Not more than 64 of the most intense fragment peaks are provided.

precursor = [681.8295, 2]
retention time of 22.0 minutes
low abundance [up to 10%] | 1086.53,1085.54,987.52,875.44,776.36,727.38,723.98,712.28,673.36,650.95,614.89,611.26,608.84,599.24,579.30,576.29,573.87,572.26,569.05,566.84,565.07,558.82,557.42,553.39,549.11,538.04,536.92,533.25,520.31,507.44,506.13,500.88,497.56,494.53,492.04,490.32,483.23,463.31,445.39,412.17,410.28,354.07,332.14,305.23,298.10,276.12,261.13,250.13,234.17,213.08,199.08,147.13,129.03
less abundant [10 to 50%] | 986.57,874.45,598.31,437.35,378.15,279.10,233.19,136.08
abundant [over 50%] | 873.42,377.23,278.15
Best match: YNVLPAENADEK
Conf.: very high
Bond coverage: 7 of 11; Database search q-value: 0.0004; Protein: Extracellular solute-binding protein family 1 (Ccel_0948, B8I951); Protein positions: 81-92; Species: Ruminiclostridium cellulolyticum; Stretches of unproven order: Y1-N2, A6-E7, N8-D10
Matched peaks:
b2 278.15
y8 873.42
b3 377.23
y8 iso1 874.45
y9 986.57
b3 iso1 378.15
y8²⁺ 437.35
b4 490.32
y10 1085.54
y5 576.29
y9 iso1 987.52
y1-H2O 129.03
a2 250.13
y10 iso1 1086.53
b2-NH3 261.13
y2 276.12
y7 776.36
y1 147.13

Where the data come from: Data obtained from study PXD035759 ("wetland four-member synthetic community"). Conditions of this sample: organism: Ruminiclostridium cellulolyticum + Desulfovibrio vulgaris + Methanospirillum hungatei + Methanosaeta concilii; strain: H10 + Hildenborough + JF-1 + GP6; material: cells (quad-culture cell pellet); medium: modified VM medium with 10 g/L cellulose. The enzyme used for digestion was trypsin. Instrument used: LTQ Orbitrap Elite. Fragmentation used: HCD. Fragment tolerance: 0.5 m/z.